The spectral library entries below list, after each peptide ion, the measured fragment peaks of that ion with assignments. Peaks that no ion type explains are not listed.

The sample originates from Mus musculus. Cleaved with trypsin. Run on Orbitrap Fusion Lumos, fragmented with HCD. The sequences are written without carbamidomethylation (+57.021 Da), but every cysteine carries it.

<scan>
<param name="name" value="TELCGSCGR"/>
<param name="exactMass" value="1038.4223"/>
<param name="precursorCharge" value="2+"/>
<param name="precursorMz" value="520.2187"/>
<m_z>133.042 175.120 203.102 213.086 231.097 232.140 246.127 274.122 326.170 339.626 344.181 348.631 392.172 405.178 479.204 536.225 678.252 679.230 696.256 792.317 809.340 920.370 938.391</m_z>
<intensity>551 247 5474 278 8291 452 367 541 418 254 984 1034 463 814 765 8027 241 684 10000 305 8530 230 316</intensity>
<annotation>"Imm-C(cam)" "y1" "a2" "b2-H2O" "b2" "y2" "internal-LC-CO" "internal-LC" "b3-H2O" "y6-H2O++" "b3" "y6++" "y3" "y7++" "y4" "y5" "y6-H2O" "y6-NH3" "y6" "y7-NH3" "y7" "y8-H2O" "y8"</annotation>
</scan>
How sure: 0.99